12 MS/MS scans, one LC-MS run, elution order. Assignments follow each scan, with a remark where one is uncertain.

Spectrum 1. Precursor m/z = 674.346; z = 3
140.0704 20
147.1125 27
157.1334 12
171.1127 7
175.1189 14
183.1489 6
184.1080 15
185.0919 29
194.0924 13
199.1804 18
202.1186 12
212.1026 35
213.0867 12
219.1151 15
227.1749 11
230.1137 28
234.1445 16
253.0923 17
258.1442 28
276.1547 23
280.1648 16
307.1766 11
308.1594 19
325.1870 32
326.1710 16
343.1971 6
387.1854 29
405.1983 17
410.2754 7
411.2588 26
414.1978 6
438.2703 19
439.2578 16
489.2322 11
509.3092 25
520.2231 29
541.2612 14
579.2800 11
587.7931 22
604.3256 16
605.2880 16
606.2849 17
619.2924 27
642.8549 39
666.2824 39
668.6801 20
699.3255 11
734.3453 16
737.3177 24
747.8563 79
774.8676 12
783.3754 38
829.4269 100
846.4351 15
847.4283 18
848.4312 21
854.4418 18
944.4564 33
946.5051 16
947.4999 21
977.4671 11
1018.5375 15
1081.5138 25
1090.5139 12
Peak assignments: 147.1125 y1+, 234.1445 y2+, 604.3256 y6+, 946.5051 y9+, 977.4671 b9+, 489.2322 b9++, 258.1442 y5-H2O++, 783.3754 y15-H2O++, 579.2800 b11-H2O++, 947.4999 y9+ isotope
Interpretation: VSLHMHQGSPTQIAEAVSK isolated at M+1
Estimated probability: 0.30
Competing matches: VSLHMHQGSPTQ(deam)IAEAVSK [0.10]
Observed mass: 2020.016 Da (M+1 peak)

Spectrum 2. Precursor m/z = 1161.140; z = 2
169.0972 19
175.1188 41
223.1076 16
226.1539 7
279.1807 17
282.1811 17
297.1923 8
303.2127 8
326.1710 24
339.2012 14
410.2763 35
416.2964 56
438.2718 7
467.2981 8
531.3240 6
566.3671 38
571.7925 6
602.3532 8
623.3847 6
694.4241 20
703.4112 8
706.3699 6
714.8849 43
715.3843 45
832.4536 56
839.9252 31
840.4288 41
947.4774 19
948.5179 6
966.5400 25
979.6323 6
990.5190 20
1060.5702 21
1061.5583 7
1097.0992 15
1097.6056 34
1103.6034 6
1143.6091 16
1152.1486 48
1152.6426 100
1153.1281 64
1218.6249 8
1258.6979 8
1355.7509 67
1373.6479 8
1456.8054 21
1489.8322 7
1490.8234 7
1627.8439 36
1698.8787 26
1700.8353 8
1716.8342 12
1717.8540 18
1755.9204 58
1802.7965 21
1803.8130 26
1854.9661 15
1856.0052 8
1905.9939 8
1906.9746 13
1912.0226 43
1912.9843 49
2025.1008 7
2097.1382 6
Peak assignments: 175.1188 y1+, 303.2127 y2+, 416.2964 y3+, 531.3240 y4+, 602.3532 y5+, 703.4112 y6+, 832.4536 y7+, 947.4774 y8+, 1060.5702 y9+, 1258.6979 y11+, 1355.7509 y12+, 1456.8054 y13+, 1627.8439 y15+, 1698.8787 y16+, 1755.9204 y17+, 1854.9661 y18+, 1912.0226 y19+, 2025.1008 y20+, 1097.0992 y22++, 226.1539 b2+, 297.1923 b3+, 410.2763 b4+, 467.2981 b5+, 566.3671 b6+, 623.3847 b7+, 694.4241 b8+, 966.5400 b11+, 1489.8322 b16+, 1905.9939 b20+, 279.1807 b3-H2O+, 948.5179 b11-H2O+, 1152.1486 parent-H2O++, 1152.6426 parent-NH3++, 169.0972 internal-PA, 282.1811 internal-PAI, 339.2012 internal-PAIG, 438.2718 internal-PAIGV, 1097.6056 y22++ isotope, 1490.8234 b16+ isotope
Interpretation: KPAIGVGAGNTPVVIDETADIKR
Estimated probability: 0.99
Modified residues: none | Observed mass: 2320.265 Da | Stretches of unproven order: G9-N10

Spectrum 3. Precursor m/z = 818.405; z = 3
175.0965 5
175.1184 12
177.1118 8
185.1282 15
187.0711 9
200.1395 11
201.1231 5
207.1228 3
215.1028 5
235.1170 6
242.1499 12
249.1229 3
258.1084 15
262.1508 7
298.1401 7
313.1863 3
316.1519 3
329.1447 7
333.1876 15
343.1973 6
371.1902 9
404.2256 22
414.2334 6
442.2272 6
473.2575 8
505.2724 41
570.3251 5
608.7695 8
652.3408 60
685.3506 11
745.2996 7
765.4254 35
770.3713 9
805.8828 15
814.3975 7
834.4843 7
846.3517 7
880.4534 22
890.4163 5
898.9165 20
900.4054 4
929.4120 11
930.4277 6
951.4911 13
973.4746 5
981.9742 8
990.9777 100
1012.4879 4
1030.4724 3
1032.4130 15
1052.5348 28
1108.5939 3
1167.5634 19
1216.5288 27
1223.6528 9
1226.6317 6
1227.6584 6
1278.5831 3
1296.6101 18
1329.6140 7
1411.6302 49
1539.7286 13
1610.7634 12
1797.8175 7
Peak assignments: 185.1282 b2+, 242.1499 b3+, 371.1902 b4+, 442.2272 b5+, 570.3251 b6+, 685.3506 b7+, 814.3975 b8+, 929.4120 b9+, 1030.4724 b10+, 1216.5288 b12+, 608.7695 b12++, 1329.6140 b13+, 981.9742 b19++, 343.1973 a4+, 414.2334 a5+
Interpretation: AIGEAKDEDTADIFTAASRDLDK isolated at M+1
Estimated probability: 0.90
Modified residues: none | Observed mass: 2452.193 Da (M+1 peak) | Stretches of unproven order: A1-I2, A11-D12, F14-R19, D20-K23

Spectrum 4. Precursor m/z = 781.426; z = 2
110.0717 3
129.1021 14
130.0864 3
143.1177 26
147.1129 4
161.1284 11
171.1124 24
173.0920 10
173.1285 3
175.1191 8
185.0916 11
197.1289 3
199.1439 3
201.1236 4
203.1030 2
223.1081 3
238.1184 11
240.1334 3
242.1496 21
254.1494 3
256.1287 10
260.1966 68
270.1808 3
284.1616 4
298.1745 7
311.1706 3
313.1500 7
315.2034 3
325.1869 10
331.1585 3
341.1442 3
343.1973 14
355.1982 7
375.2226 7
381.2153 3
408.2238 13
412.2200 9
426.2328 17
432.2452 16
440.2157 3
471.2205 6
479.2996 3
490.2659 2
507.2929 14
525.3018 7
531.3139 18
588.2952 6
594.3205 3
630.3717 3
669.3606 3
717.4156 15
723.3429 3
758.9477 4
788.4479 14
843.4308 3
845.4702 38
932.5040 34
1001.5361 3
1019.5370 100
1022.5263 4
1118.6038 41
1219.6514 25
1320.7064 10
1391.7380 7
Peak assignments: none made
Interpretation: unknown
Observed mass: 1560.837 Da

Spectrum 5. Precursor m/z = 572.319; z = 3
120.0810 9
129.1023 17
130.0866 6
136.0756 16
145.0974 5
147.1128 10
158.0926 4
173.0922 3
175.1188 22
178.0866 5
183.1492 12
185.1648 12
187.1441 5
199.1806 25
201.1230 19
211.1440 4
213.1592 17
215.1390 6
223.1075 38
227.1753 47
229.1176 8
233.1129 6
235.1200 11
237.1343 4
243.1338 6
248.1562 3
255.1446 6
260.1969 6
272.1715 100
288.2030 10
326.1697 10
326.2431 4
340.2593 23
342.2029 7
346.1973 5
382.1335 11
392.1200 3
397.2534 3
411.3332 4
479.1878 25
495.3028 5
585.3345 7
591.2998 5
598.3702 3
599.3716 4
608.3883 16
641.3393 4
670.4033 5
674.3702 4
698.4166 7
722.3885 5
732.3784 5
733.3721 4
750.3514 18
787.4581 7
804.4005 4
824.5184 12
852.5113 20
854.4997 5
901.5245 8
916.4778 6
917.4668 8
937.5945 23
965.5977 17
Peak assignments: 175.1188 y1+, 272.1715 y2+, 750.3514 y6+, 495.3028 b4+, 248.1562 b4++, 608.3883 b5+, 852.5113 b7+, 965.5977 b8+, 722.3885 b12++, 158.0926 y1-NH3+, 255.1446 y2-NH3+, 237.1343 b2-NH3+, 824.5184 a7+, 937.5945 a8+, 382.1335 internal-HED, 479.1878 internal-PHED, 120.0810 F immonium
Interpretation: RPIQLPFIPHEDPR
Estimated probability: 0.75
Observed mass: 1713.935 Da

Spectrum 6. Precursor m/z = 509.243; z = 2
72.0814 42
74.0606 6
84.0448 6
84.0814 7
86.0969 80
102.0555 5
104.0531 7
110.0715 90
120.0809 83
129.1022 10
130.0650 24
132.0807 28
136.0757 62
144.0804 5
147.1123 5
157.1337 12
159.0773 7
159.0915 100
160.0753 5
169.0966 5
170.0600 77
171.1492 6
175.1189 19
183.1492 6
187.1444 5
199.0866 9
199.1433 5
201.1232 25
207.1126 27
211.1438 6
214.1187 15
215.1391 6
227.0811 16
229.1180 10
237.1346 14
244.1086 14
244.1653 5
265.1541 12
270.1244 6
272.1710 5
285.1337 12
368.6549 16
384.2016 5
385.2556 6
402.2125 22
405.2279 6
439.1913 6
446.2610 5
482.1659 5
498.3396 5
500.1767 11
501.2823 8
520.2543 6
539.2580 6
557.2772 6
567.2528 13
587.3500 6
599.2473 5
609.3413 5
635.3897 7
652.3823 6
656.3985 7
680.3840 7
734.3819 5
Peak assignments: 265.1541 y2+, 402.2125 y3+, 501.2823 y4+, 244.1086 b2+, 384.2016 y3-H2O+, 439.1913 internal-SDVH, 72.0814 V immonium, 110.0715 H immonium, 120.0809 F immonium, 159.0915 W immonium
Interpretation: WGASDVHFV
Estimated probability: 0.75
Observed mass: 1016.471 Da

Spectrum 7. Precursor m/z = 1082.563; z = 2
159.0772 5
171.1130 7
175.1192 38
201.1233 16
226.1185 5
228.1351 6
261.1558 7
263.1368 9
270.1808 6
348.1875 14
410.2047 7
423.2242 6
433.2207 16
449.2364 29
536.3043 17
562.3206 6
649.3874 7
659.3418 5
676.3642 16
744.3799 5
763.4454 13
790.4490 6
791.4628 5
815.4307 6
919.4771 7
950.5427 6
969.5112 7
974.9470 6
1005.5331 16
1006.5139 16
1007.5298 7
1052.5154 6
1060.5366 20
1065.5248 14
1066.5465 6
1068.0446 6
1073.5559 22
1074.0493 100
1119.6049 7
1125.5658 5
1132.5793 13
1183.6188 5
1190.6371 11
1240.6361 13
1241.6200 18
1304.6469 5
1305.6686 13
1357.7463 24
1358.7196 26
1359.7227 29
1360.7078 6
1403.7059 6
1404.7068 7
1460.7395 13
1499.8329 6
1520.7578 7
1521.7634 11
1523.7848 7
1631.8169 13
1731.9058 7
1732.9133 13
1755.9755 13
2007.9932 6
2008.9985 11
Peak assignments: 175.1192 y1+, 1132.5793 y11+, 1359.7227 y13+, 1460.7395 y14+, 1731.9058 y17+, 2007.9932 y19+, 433.2207 b3+, 919.4771 b8+, 1304.6469 b12+, 1403.7059 b13+, 1631.8169 b15+, 1073.5559 parent-H2O++, 1074.0493 parent-NH3++, 1404.7068 b13+ isotope, 1732.9133 y17+ isotope, 2008.9985 y19+ isotope
Interpretation: RFESAITNLGNTVNNLSSAR
Estimated probability: 0.99
Modified residues: none | Observed mass: 2163.111 Da | Stretches of unproven order: F2-E3, S4-I6, G10-T12, L16-A19

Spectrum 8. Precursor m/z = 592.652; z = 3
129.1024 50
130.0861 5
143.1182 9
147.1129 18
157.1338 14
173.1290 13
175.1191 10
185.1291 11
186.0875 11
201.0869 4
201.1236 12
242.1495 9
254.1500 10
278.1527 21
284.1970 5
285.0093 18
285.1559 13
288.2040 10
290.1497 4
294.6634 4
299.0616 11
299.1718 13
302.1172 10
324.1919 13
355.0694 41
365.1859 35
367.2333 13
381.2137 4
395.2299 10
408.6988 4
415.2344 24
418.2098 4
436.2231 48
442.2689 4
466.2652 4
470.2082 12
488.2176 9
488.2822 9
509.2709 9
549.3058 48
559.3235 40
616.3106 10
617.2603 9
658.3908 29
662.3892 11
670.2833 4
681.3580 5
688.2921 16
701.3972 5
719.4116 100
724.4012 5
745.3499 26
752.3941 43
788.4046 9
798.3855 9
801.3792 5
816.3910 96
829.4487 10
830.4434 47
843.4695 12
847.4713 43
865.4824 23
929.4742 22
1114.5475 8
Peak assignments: 147.1129 y1+, 278.1527 y2+, 365.1859 y3+, 436.2231 y4+, 549.3058 y5+, 662.3892 y6+, 719.4116 y7+, 847.4713 y8+, 242.1495 b2+, 299.1718 b3+, 616.3106 b6+, 745.3499 b7+, 816.3910 b8+, 408.6988 b8++, 929.4742 b9+, 1114.5475 b11+, 129.1024 y1-H2O+, 130.0861 y1-NH3+, 418.2098 y4-H2O+, 701.3972 y7-H2O+, 830.4434 y8-NH3+, 415.2344 y8-H2O++, 798.3855 b8-H2O+, 157.1338 internal-AI-CO, 185.1291 internal-AI, 186.0875 internal-QG, 201.0869 internal-EA, 284.1970 internal-GII, 302.1172 internal-P(ox)GM, 488.2176 internal-P(ox)GMSV, 617.2603 internal-P(ox)GMSVE
Interpretation: KP(ox)GMSVEAIQGIIASMK
Estimated probability: 0.50
Competing matches: KPGM(ox)SVEAIQGIIASMK [0.50]
Observed mass: 1774.934 Da

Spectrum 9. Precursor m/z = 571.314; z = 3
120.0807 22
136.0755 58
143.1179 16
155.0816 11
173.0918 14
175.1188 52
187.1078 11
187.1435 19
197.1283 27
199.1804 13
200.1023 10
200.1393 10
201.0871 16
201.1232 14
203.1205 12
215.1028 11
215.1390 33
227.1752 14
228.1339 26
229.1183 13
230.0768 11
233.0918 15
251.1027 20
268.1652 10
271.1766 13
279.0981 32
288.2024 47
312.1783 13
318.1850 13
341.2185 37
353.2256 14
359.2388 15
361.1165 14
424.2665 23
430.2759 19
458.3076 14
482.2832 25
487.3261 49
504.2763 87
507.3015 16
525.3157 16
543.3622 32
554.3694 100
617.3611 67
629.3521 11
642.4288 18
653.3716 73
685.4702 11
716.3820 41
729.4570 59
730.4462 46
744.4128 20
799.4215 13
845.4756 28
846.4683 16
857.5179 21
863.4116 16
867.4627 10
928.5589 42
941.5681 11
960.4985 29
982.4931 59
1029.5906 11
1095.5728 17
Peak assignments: 175.1188 y1+, 288.2024 y2+, 504.2763 y4+, 617.3611 y5+, 730.4462 y6+, 845.4756 y7+, 960.4985 y8+, 353.2256 b3+, 424.2665 b4+, 525.3157 b5+, 653.3716 b6+, 867.4627 b8+, 982.4931 b9+, 1095.5728 b10+, 271.1766 y2-NH3+, 507.3015 b5-H2O+, 318.1850 b6-H2O++, 268.1652 internal-PVA
Interpretation: RPVATQVDDLLSEIR
Estimated probability: 0.99
Modified residues: none | Observed mass: 1710.920 Da | Stretches of unproven order: R1-V3, S12-E13

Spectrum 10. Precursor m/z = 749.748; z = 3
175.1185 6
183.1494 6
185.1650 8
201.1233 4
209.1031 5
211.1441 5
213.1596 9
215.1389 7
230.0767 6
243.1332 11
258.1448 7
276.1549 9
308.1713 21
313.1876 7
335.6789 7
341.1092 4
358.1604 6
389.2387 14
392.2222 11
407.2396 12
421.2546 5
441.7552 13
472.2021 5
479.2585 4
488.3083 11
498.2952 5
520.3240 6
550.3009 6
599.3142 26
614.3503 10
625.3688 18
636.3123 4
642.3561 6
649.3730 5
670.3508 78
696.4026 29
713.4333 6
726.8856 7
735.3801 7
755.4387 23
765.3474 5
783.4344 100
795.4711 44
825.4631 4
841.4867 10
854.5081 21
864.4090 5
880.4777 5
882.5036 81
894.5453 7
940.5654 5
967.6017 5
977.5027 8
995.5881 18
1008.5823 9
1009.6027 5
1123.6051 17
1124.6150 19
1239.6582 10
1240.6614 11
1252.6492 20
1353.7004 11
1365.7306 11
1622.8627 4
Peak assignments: none made
Interpretation: not identified
Observed mass: 2246.222 Da

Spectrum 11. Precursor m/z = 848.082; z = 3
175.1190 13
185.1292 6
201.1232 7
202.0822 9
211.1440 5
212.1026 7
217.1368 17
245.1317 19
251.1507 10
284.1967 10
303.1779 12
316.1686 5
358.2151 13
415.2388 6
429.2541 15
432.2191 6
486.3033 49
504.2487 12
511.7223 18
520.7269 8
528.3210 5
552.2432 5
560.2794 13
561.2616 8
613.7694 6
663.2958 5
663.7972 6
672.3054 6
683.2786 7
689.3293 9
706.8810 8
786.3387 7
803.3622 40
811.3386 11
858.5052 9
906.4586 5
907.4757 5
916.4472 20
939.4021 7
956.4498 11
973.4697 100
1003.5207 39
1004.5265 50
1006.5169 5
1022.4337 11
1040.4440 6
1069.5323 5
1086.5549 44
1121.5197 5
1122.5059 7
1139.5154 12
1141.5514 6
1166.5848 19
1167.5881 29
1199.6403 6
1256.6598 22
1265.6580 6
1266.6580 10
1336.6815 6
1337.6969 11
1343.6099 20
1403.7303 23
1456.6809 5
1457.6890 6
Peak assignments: 175.1190 y1+, 303.1779 y2+, 432.2191 y3+, 560.2794 y4+, 689.3293 y5+, 803.3622 y6+, 916.4472 y7+, 973.4697 y8+, 1086.5549 y9+, 1199.6403 y10+, 1256.6598 y11+, 1403.7303 y12+, 251.1507 b2+, 212.1026 b4++, 552.2432 b5+, 683.2786 b6+, 811.3386 b7+, 939.4021 b8+, 1040.4440 b9+, 520.7269 b9++, 1139.5154 b10+, 1343.6099 b12+, 672.3054 b12++, 1456.6809 b13+, 786.3387 y6-NH3+, 956.4498 y8-NH3+, 1069.5323 y9-NH3+, 1022.4337 b9-H2O+, 511.7223 b9-H2O++, 561.2616 b10-H2O++, 663.2958 b12-H2O++, 663.7972 b12-NH3++, 201.1232 internal-TV, 284.1967 internal-GIL, 1457.6890 b13+ isotope
Interpretation: IHN(deam)GEMQQTVFGILGINEQEQR
Estimated probability: 0.95
Modified residues: deamidation on N3 | Observed mass: 2541.224 Da | Stretches of unproven order: I1-H2, N3-G4

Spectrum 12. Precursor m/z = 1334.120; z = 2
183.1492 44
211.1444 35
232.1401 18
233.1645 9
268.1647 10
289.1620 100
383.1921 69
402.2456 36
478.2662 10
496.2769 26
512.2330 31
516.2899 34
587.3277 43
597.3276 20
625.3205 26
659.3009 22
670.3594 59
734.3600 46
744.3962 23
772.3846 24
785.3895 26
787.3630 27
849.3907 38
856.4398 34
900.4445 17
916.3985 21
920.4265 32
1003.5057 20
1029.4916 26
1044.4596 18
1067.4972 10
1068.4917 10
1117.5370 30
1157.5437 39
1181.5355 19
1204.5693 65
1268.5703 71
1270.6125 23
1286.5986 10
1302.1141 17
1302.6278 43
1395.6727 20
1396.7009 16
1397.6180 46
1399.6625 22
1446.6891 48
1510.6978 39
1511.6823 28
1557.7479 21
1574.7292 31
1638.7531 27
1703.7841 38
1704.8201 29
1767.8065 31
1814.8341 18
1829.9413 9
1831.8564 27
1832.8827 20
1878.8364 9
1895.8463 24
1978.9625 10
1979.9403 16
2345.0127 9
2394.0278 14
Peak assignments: 232.1401 y2+, 289.1620 y3+, 402.2456 y4+, 516.2899 y5+, 587.3277 y6+, 734.3600 y7+, 849.3907 y8+, 920.4265 y9+, 1067.4972 y10+, 1181.5355 y11+, 1268.5703 y12+, 1397.6180 y13+, 1510.6978 y14+, 1638.7531 y15+, 1767.8065 y16+, 1895.8463 y17+, 211.1444 b2+, 496.2769 b5+, 625.3205 b6+, 772.3846 b7+, 900.4445 b8+, 1029.4916 b9+, 1157.5437 b10+, 1399.6625 b12+, 670.3594 y7-CH4SO+, 785.3895 y8-CH4SO+, 1117.5370 y11-CH4SO+, 1204.5693 y12-CH4SO+, 1446.6891 y14-CH4SO+, 1831.8564 y17-CH4SO+, 1878.8364 y17-NH3+, 478.2662 b5-H2O+, 183.1492 a2+, 597.3276 a6+, 744.3962 a7+, 268.1647 internal-PLG, 383.1921 internal-PLGD, 512.2330 internal-PLGDE, 659.3009 internal-PLGDEF, 1068.4917 y10+ isotope
Interpretation: LPLGDEFQEQLESNFADM(ox)ANIGGR
Estimated probability: 0.99
Modified residues: oxidation on M18 | Observed mass: 2666.225 Da | Stretches of unproven order: L1-P2, L3-D5, G23-R24

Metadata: The biological source of the sample is Salmonella enterica subsp. enterica serovar Cerro. Sample conditions: strain: Cerro 87; material: cell lysate pull-down; medium: LB; treatment: PT-modified DNA probe B12 pull-down. Proteolytic enzyme: trypsin. The experiment used Q Exactive as its mass spectrometer.